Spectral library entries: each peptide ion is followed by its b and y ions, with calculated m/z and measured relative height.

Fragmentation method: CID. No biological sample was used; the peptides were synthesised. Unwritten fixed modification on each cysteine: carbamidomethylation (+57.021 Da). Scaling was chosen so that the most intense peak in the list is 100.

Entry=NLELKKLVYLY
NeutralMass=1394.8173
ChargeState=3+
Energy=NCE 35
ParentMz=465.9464
#m/e,relative abundance [%],annotation
607.879,100,b10^2+
182.081,48,y1
584.852,31,y9^2+
228.134,20,b2
357.177,10,b3
641.394,10,y10^2+
551.337,9,b9^2+
520.331,6,y8^2+
458.229,5,y3
295.165,5,y2
470.261,5,b4
420.271,1,b7^2+
670.381,1,y5
399.742,1,y6^2+
557.297,1,y4
938.603,1,b8
598.356,1,b5
839.535,1,b7
299.682,1,b5^2+
798.476,1,y6
726.451,1,b6
1101.667,1,b9
1039.655,1,y8
926.571,1,y7

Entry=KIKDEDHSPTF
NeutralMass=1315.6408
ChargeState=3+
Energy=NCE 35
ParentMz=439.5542
#m/e,relative abundance [%],annotation
576.288,100,b10^2+
166.086,22,y1
594.780,7,y10^2+
477.238,6,b8^2+
364.187,4,y3
525.764,4,b9^2+
433.722,4,b7^2+
267.134,2,y2
365.193,1,b6^2+
451.219,1,y4
538.238,1,y9^2+
729.378,1,b6
416.677,1,y7^2+
485.308,1,b4
243.158,1,b4^2+
242.186,1,b2
953.469,1,b8
866.437,1,b7
614.351,1,b5
588.278,1,y5
352.156,1,y6^2+
703.305,1,y6
307.679,1,b5^2+
832.347,1,y7
947.374,1,y8
474.191,1,y8^2+
1050.521,1,b9
294.642,1,y5^2+

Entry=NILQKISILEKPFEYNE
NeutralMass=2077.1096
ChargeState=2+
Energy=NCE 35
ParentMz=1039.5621
#m/e,relative abundance [%],annotation
925.999,100,y15^2+
926.425,100,y7
798.330,92,y6
1368.668,69,y11
1168.552,68,y9
1281.636,55,y10
1280.794,51,b11
1152.699,51,b10
710.456,44,b6
910.572,43,b8
966.035,42,b16^2+
1481.752,37,y12
1023.656,33,b9
1055.468,26,y8
797.488,23,b7
1609.847,15,y13
827.482,11,b14^2+
341.218,10,b3
469.277,8,b4
1653.957,8,b14
597.372,7,b5
1524.915,7,b13
869.457,6,y14^2+
805.427,6,y13^2+
425.167,4,y3
554.209,4,y4
1737.906,4,y14
982.541,4,y16^2+
1377.846,3,b12
701.278,2,y5
1850.990,2,y15
1817.021,1,b15
741.380,1,y12^2+
528.238,1,y8^2+
512.332,1,b9^2+
640.900,1,b11^2+
689.427,1,b12^2+

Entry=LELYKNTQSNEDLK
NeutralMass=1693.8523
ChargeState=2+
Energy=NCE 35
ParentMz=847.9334
#m/e,relative abundance [%],annotation
1048.491,100,y9
726.870,67,y12^2+
1435.670,52,b12
1176.585,41,y10
670.328,35,y11^2+
718.339,30,b12^2+
705.341,29,y6
934.448,28,y8
260.197,17,y2
990.525,17,b8
356.218,17,b3
761.419,15,b6
791.391,15,y13^2+
588.796,14,y10^2+
519.281,14,b4
1339.649,13,y11
774.881,11,b13^2+
647.376,11,b5
1320.643,9,b11
375.224,8,y3
618.309,8,y5
504.266,8,y4
1548.754,8,b13
862.467,5,b7
1191.600,5,b10
539.282,4,b9^2+
243.134,4,b2
1077.557,4,b9
1452.733,3,y12
596.304,2,b10^2+
524.749,2,y9^2+
417.204,1,y7^2+

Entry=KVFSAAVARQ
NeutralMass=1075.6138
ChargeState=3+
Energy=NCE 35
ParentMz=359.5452
#m/e,relative abundance [%],annotation
374.215,100,y3
604.345,66,b6
237.145,54,y4^2+
302.676,49,b6^2+
303.178,49,y2
352.211,41,b7^2+
473.283,37,y4
533.308,36,b5
272.664,32,y5^2+
375.239,22,b3
387.729,11,b8^2+
465.780,10,b9^2+
187.611,6,y3^2+
544.320,6,y5
703.414,5,b7
147.076,3,y1
267.158,2,b5^2+
228.171,2,b2
462.271,1,b4
351.698,1,y7^2+
308.182,1,y6^2+
425.233,1,y8^2+
231.639,1,b4^2+
615.357,1,y6
774.451,1,b8

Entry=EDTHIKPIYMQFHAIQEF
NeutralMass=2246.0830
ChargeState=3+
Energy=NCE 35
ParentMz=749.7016
#m/e,relative abundance [%],annotation
976.988,100,b16^2+
912.959,85,b15^2+
423.187,14,y3
891.436,11,y7
596.267,11,b5
614.805,10,b10^2+
295.129,10,y2
820.898,9,b13^2+
1019.495,9,y8
882.961,5,y14^2+
1150.535,4,y9
536.271,4,y4
934.499,3,b8
483.183,3,b4
762.371,3,y12^2+
724.362,3,b6
607.309,3,y5
1002.014,2,y16^2+
657.303,2,y10^2+
1097.563,2,b9
1313.598,2,y10
1228.603,2,b10
242.095,1,b4^2+
1503.730,1,b12
575.771,1,y9^2+
752.369,1,b12^2+
1356.662,1,b11
411.211,1,b7^2+
446.222,1,y7^2+
346.124,1,b3
1523.735,1,y12
713.845,1,y11^2+
372.687,1,y6^2+
245.077,1,b2
362.685,1,b6^2+
298.637,1,b5^2+
1824.910,1,b15
1426.682,1,y11
1711.826,1,b14

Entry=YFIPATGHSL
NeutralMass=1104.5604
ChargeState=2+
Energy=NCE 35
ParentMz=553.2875
#m/e,relative abundance [%],annotation
682.352,100,y7
487.740,61,b9^2+
311.139,58,b2
424.223,40,b3
795.436,19,y8
398.222,13,y8^2+
521.276,10,b4
444.224,4,b8^2+
341.680,4,y7^2+
293.153,4,y6^2+
514.262,4,y5
974.473,3,b9
887.441,3,b8
413.214,3,y4
693.361,3,b6
471.756,2,y9^2+
219.134,2,y2
592.313,2,b5
585.299,1,y6
356.193,1,y3
750.382,1,b7
942.504,1,y9

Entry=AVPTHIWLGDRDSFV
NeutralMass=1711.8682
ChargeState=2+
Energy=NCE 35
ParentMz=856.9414
#m/e,relative abundance [%],annotation
771.889,100,y13^2+
1094.526,28,y9
798.402,26,b14^2+
795.363,14,y7
623.315,14,y5
1207.611,10,y10
672.838,10,y11^2+
908.447,9,y8
619.356,8,b6
724.868,7,b13^2+
918.520,6,b8
821.423,6,y14^2+
738.342,5,y6
1090.568,5,b10
805.436,5,b7
681.352,5,b12^2+
723.362,4,y12^2+
1542.770,3,y13
506.272,3,b5
1344.670,3,y11
488.274,2,b9^2+
467.214,1,y4
975.541,1,b9
1445.717,1,y12
265.155,1,y2
369.213,1,b4
403.221,1,b7^2+
352.187,1,y3
398.185,1,y7^2+
1448.728,1,b13
268.166,1,b3
1246.669,1,b11
1361.696,1,b12
604.309,1,y10^2+

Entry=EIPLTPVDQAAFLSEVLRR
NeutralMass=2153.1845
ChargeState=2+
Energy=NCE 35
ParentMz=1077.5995
#m/e,relative abundance [%],annotation
645.370,100,y11^2+
956.536,39,y17^2+
1289.732,34,y11
851.468,14,y15^2+
800.944,10,y14^2+
702.883,5,y12^2+
1980.080,5,b18
543.373,4,y4
1600.881,4,y14
1019.600,4,y8
759.447,3,y6
865.467,3,b8
554.318,3,b5
1161.674,2,y10
1090.637,2,y9
872.531,2,y7
1404.759,2,y12
672.415,2,y5
444.304,1,y3
1482.784,1,b14
545.822,1,y9^2+
1135.599,1,b11
581.341,1,y10^2+
1282.668,1,b12
331.220,1,y2
990.544,1,b18^2+
1912.065,1,y17
1611.826,1,b15
752.418,1,y13^2+
1503.828,1,y13
1064.562,1,b10
1395.752,1,b13
1701.928,1,y15
453.271,1,b4
651.371,1,b6
750.440,1,b7
340.187,1,b3
1710.895,1,b16
1815.012,1,y16
1823.979,1,b17

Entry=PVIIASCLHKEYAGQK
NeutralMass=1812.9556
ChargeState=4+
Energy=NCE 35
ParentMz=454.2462
#m/e,relative abundance [%],annotation
696.340,100,y12^2+
539.952,69,y14^3+
537.291,31,y9^2+
660.822,29,y11^2+
502.257,26,y13^3+
480.749,24,y8^2+
752.882,22,y13^2+
440.884,21,y11^3+
412.219,18,y7^2+
197.128,17,b2
416.897,14,b11^3+
572.975,14,y15^3+
403.230,12,y4
423.297,11,b4
496.273,10,b9^2+
617.306,9,y10^2+
464.563,8,y12^3+
310.213,8,b3
494.931,8,b13^3+
560.321,6,b10^2+
332.193,6,y3
566.293,6,y5
471.252,5,b12^3+
494.334,5,b5
624.842,4,b11^2+
581.366,4,b6
275.148,4,y7^3+
275.171,4,y2
695.336,4,y6
358.529,3,y9^3+
373.883,3,b10^3+
147.113,2,y1
823.431,2,y7
741.396,2,b7
513.938,2,b14^3+
348.172,2,y6^2+
283.650,1,y5^2+
706.374,1,b12^2+
809.424,1,y14^2+
834.432,1,b15^2+
202.119,1,y4^2+
320.835,1,y8^3+
960.490,1,y8
1119.634,1,b10
166.600,1,y3^2+